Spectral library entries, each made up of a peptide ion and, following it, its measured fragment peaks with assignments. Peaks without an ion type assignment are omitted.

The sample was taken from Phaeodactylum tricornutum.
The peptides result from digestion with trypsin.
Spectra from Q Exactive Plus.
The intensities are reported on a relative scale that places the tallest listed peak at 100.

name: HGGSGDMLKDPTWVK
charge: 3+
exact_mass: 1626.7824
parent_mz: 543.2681
mzs: [129.102, 130.086, 147.113, 159.091, 167.092, 195.089, 246.181, 314.135, 367.175, 385.184, 432.260, 493.177, 500.215, 511.189, 630.360, 642.228, 727.317, 745.387, 755.310, 873.483]
intensities: [100, 33, 36, 28, 8, 16, 10, 5, 5, 6, 7, 5, 7, 29, 29, 17, 7, 7, 10, 5]
ann: ["y1-H2O", "y1-NH3", "y1", "imm(W)", "a2", "b2", "y2", "int DPT", "int PTW-H2O", "int PTW", "y3", "b6-H2O", "int DPTW", "b6", "y5", "b7", "a8", "y6", "b8", "y7"]
Reliability: almost certain

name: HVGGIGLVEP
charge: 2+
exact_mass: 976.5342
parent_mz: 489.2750
mzs: [70.066, 72.081, 84.045, 86.097, 102.055, 110.071, 116.070, 201.123, 209.139, 214.118, 227.102, 229.116, 237.134, 351.173, 436.267, 464.260, 521.281, 606.369, 634.364, 705.436, 733.433, 862.476]
intensities: [68, 66, 15, 100, 19, 15, 83, 11, 8, 3, 29, 4, 10, 3, 3, 4, 14, 10, 22, 4, 8, 3]
ann: ["imm(P)", "imm(V)", "imm(E-H2O)", "imm(L/I)", "imm(E)", "imm(H)", "y1", "int VE-CO", "a2", "int VGG", "y2-H2O", "int VE", "b2", "b4", "a5", "b5", "b6", "a7", "b7", "a8", "b8", "b9"]
Reliability: almost certain